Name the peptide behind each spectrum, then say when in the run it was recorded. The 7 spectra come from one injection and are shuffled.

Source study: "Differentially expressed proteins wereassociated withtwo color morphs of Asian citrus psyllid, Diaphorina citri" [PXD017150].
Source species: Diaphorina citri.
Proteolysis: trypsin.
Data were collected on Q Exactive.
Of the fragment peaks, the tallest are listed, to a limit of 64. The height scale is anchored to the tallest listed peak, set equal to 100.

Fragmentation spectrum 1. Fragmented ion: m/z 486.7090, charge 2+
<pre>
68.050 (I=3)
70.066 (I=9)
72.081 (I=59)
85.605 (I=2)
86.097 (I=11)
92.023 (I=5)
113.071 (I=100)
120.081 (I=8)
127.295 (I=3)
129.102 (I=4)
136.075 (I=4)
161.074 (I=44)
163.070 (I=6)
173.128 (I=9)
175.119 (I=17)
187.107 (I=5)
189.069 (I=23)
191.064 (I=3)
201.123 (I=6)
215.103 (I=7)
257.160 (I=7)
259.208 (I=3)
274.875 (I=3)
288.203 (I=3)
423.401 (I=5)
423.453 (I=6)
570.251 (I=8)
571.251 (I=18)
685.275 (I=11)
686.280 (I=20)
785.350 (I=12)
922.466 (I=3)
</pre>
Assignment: GMVDC[+45.9877]FVR (prob. 0.98)
Ion assignments: y1 (175.119); y4 (570.251); y5 (685.275); b2 (189.069); y2-NH3 (257.160); a2 (161.074); internal VD-CO (187.107); internal VD (215.103); imm. V (72.081); imm. F (120.081)
Elution time: 51.4 minutes

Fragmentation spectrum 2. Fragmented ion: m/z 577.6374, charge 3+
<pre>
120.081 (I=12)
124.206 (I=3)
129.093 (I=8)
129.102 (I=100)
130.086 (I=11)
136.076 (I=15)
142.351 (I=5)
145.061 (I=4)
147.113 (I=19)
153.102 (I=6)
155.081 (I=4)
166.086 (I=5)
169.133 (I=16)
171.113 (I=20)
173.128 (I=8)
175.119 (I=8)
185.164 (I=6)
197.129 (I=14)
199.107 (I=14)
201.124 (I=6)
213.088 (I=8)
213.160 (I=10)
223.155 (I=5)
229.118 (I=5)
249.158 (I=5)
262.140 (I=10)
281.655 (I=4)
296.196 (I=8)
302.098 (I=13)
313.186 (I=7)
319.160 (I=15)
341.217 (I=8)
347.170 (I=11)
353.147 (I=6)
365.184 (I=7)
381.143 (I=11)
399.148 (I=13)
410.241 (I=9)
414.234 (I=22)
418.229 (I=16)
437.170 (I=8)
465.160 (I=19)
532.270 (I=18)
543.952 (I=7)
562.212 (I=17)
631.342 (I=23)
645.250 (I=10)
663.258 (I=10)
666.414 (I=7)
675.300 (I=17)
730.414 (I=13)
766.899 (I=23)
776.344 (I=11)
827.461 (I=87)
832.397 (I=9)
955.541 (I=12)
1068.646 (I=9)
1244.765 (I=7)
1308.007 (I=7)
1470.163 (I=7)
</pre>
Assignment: TPN[+0.9840]GEYIKPVVNVGDK (prob. 0.95)
Ion assignments: y1 (147.113); y2 (262.140); y3 (319.160); y4 (418.229); y5 (532.270); y6 (631.342); y7 (730.414); y8 (827.461); y8^2 (414.234); y10 (1068.646); y14^2 (766.899); y15^3 (543.952); b2 (199.107); b6 (663.258); b7 (776.344); y1-H2O (129.102); y1-NH3 (130.086); b4-H2O (353.147); b6-H2O (645.250); a2 (171.113); internal PV-CO (169.133); internal PV (197.129); internal PN[+0.9840] (213.088); internal PVV (296.196); internal N[+0.9840]GE (302.098); internal VVN (313.186); internal PN[+0.9840]GE (399.148); internal PVVN (410.241); internal N[+0.9840]GEY (465.160); internal PN[+0.9840]GEY (562.212); internal PN[+0.9840]GEYI (675.300); imm. Y (136.076)
Elution time: 34.5 minutes

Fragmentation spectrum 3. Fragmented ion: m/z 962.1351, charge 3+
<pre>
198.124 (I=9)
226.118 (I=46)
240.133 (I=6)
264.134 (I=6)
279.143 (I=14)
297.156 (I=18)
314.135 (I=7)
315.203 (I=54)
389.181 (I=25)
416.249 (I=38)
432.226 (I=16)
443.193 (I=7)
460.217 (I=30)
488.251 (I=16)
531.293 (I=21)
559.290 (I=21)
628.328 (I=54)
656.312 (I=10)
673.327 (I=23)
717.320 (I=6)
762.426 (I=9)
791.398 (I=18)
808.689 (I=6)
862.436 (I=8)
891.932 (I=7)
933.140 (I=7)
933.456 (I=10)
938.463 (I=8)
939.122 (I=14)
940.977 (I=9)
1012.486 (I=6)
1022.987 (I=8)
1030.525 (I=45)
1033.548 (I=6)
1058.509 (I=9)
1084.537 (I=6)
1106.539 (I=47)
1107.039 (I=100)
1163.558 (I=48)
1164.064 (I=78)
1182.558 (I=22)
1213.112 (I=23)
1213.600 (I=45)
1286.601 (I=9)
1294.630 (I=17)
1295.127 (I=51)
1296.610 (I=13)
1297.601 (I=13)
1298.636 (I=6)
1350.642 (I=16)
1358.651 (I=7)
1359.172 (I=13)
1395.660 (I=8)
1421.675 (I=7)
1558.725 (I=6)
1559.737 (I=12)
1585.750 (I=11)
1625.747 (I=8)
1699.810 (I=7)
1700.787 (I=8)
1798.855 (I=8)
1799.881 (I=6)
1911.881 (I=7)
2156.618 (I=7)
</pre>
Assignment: APQYVNPAYVRPGYYDPAAYPDTPAK (prob. 0.99)
Ion assignments: y3 (315.203); y4 (416.249); y6 (628.328); y7 (791.398); y8 (862.436); y9 (933.456); y10 (1030.525); y15 (1625.747); y17^2 (940.977); y20^2 (1106.539); y21^2 (1163.558); y22^2 (1213.112); y23^2 (1294.630); y24^2 (1358.651); y25^3 (938.463); b3 (297.156); b4 (460.217); b5 (559.290); b6 (673.327); b3-H2O (279.143); b4-NH3 (443.193); b6-NH3 (656.312); b14-NH3 (1559.737); a4 (432.226); a5 (531.293); internal PQ-CO (198.124); internal PQ (226.118); internal PAA (240.133); internal PDT (314.135); internal PQY (389.181); internal PQYV (488.251); y20^2 13C (1107.039); y21^2 13C (1164.064); y23^2 13C (1295.127)
Elution time: 46.9 minutes

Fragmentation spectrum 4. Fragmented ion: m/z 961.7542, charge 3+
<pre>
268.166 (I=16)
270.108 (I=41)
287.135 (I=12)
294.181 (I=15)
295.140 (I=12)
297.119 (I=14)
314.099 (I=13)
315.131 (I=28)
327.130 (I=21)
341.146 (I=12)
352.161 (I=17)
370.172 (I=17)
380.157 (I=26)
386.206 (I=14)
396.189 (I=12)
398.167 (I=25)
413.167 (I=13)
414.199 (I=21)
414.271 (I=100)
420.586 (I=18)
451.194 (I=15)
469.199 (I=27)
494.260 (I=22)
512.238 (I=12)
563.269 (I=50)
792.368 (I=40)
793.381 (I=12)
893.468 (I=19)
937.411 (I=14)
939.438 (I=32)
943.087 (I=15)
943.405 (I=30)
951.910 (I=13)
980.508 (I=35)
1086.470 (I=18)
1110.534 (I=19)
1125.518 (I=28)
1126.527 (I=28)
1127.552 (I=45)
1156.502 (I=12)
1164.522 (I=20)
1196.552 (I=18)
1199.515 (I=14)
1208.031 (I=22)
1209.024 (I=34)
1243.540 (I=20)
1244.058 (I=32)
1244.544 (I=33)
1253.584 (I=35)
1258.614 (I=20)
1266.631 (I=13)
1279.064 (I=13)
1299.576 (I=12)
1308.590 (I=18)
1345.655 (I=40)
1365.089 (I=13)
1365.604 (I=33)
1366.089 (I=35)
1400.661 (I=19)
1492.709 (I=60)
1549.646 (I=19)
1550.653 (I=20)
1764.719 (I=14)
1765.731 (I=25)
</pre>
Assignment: GPN[+0.9840]GAASGVAAQHSQC[+45.9877]FGAWFTQC[+45.9877]PGLK (prob. 0.98)
Ion assignments: y4 (414.271); y5 (563.269); y7 (792.368); y8 (939.438); y9 (1125.518); y10 (1196.552); y11 (1253.584); y12 (1400.661); y13 (1549.646); y15 (1764.719); y19^2 (1086.470); y21^2 (1164.522); y22^2 (1208.031); y23^2 (1243.540); y24^2 (1279.064); y26^2 (1365.089); b3 (270.108); b4 (327.130); b5 (398.167); b6 (469.199); y22-NH3^2 (1199.515); b5-H2O (380.157); b6-H2O (451.194); a5 (370.172); internal PGL (268.166); internal GAAS (287.135); internal N[+0.9840]GAA (315.131); internal PN[+0.9840]GA (341.146); y9 13C (1126.527); y13 13C (1550.653); y15 13C (1765.731)
Elution time: 71.7 minutes

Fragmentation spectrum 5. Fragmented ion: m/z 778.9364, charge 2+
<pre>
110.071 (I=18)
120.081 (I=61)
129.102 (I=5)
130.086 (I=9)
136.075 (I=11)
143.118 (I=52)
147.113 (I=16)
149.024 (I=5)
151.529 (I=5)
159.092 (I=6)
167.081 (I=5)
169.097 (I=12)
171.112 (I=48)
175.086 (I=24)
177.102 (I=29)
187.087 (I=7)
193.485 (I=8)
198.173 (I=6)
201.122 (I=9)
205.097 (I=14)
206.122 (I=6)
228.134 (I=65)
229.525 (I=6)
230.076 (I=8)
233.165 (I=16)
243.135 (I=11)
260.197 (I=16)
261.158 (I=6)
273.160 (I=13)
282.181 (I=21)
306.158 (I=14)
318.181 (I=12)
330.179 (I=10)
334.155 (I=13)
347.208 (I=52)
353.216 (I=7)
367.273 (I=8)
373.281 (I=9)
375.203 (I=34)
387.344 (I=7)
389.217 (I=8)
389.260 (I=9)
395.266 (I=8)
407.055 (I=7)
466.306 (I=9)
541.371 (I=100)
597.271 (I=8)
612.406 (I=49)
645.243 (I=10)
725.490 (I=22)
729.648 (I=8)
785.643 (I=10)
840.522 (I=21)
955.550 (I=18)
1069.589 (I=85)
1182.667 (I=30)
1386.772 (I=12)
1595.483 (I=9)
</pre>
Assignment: AVGFINN[+0.9840]DIAPALLK (prob. 0.98)
Ion assignments: y1 (147.113); y2 (260.197); y3 (373.281); y5 (541.371); y6 (612.406); y7 (725.490); y8 (840.522); y9 (955.550); y10 (1069.589); y11 (1182.667); y13 (1386.772); b2 (171.112); b3 (228.134); b4 (375.203); y1-H2O (129.102); y1-NH3 (130.086); a2 (143.118); a4 (347.208); internal AP (169.097); internal GF-CO (177.102); internal GF (205.097); internal NN[+0.9840] (230.076); internal FI-CO (233.165); internal FI (261.158); internal IAP (282.181); internal GFI (318.181); internal IAPA (353.216); internal PALL (395.266); imm. F (120.081)
Elution time: 64.6 minutes

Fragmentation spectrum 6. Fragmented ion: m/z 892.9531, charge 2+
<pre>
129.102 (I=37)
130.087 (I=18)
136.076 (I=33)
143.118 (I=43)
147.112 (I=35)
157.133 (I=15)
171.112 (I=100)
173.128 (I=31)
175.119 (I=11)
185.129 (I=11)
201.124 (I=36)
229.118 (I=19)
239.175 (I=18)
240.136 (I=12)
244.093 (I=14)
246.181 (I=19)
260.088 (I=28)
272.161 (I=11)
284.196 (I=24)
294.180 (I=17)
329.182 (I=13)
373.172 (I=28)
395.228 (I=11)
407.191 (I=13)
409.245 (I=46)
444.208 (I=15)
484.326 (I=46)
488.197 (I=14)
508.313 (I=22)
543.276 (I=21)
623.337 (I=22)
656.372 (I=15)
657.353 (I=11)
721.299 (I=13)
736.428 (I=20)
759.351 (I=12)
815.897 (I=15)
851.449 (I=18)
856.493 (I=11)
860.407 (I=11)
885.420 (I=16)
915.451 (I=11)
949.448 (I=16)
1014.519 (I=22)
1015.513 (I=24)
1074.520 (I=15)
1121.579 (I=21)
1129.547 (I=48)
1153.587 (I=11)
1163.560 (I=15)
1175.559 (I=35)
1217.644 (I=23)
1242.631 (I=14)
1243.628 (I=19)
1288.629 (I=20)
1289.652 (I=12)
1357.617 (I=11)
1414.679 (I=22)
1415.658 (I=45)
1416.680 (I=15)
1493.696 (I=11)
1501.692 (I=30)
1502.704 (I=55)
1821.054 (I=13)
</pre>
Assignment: VALSGDIDYDLDVYVK (prob. 0.99)
Ion assignments: y1 (147.112); y2 (246.181); y3 (409.245); y4 (508.313); y5 (623.337); y6 (736.428); y7 (851.449); y8 (1014.519); y9 (1129.547); y10 (1242.631); y12 (1414.679); y13 (1501.692); b2 (171.112); b3 (284.196); b6 (543.276); y1-H2O (129.102); y1-NH3 (130.087); a2 (143.118); internal AL-CO (157.133); internal LS-CO (173.128); internal AL (185.129); internal LS (201.124); internal DI (229.118); internal SGD (260.088); internal ALS (272.161); internal ALSG (329.182); internal LSGD (373.172); imm. Y (136.076); y10 13C (1243.628)
Elution time: 107.3 minutes

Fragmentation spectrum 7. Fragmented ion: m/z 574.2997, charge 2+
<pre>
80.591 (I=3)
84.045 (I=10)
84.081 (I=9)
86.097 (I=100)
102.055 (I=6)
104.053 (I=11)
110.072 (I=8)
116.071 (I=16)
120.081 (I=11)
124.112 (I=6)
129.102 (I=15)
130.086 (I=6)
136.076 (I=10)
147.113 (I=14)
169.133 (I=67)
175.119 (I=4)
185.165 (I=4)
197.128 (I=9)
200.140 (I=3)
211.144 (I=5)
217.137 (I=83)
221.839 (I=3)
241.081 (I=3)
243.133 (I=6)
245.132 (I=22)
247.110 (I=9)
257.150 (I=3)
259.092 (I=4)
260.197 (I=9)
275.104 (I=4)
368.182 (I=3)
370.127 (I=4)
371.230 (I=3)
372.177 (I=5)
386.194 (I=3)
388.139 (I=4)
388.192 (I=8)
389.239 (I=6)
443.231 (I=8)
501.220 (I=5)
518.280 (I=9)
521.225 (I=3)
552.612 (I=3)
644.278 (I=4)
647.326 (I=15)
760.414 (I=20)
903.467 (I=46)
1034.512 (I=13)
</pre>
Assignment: IME[+14.0157]LEEELK (prob. 0.90)
Ion assignments: y1 (147.113); y2 (260.197); y3 (389.239); y4 (518.280); y5 (647.326); y6 (760.414); y7 (903.467); y8 (1034.512); b2 (245.132); b3 (388.192); y1-H2O (129.102); y1-NH3 (130.086); y3-H2O (371.230); y7-H2O^2 (443.231); a2 (217.137); internal EE-H2O (241.081); internal LE (243.133); internal ME[+14.0157]-CO (247.110); internal E[+14.0157]L (257.150); internal EE (259.092); internal ME[+14.0157] (275.104); internal E[+14.0157]LE-H2O (368.182); internal LEE (372.177); internal E[+14.0157]LE (386.194); internal LEEE (501.220); imm. E-H2O (84.045); imm. K-NH3 (84.081); imm. L/I (86.097); imm. E (102.055); imm. M (104.053)
Elution time: 44.9 minutes